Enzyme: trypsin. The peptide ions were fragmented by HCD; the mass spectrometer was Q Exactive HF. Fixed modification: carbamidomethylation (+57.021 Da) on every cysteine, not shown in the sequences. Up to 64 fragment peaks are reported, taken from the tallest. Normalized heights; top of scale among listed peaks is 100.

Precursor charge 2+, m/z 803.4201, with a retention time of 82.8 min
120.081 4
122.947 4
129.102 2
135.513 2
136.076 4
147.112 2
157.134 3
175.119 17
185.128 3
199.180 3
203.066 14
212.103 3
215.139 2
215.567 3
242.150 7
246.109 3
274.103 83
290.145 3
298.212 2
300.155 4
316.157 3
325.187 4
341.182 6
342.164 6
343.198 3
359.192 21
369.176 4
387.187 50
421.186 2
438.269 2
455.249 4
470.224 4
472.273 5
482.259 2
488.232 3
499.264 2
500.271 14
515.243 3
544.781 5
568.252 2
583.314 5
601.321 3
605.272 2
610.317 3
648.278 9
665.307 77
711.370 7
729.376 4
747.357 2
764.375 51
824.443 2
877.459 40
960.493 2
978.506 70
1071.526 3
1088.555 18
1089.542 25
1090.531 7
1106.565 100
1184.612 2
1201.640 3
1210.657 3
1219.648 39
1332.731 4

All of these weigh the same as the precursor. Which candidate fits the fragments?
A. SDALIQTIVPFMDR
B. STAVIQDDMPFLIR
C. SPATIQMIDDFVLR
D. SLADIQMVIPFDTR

Best fit: A
The number of matched b and y ions is 16 for A, 3 for B, 2 for C and 7 for D.

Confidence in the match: confident, 99%
Ion assignments: y1 +R (175.119) | y2 +D (290.145) | y3 +M (421.186) | y4 +F (568.252) | y5 +P (665.307) | y6 +V (764.375) | y7 +I (877.459) | y8 +T (978.506) | y9 +Q (1106.565) | y10 +I (1219.648) | y11 +L (1332.731) | b2 +SD (203.066) | b3 +A (274.103) | b4 +L (387.187) | b5 +I (500.271) | b7 +QT (729.376) | y5-NH3 (648.278) | y8-H2O (960.493) | y9-H2O (1088.555) | y9-NH3 (1089.542) | y9-H2O^2 (544.781) | y10-H2O (1201.640) | y10-H2O^2 (601.321) | b4-H2O (369.176) | b5-H2O (482.259) | b7-H2O (711.370) | b8-H2O (824.443) | a3 (246.109) | a4 (359.192) | a5 (472.273) | internal-AL-CO (157.134) | internal-AL (185.128) | internal-TI (215.139) | internal-IQ (242.150) | internal-ALI (298.212) | internal-DAL (300.155) | internal-IQT-H2O (325.187) | internal-IQT (343.198) | Imm-F (120.081)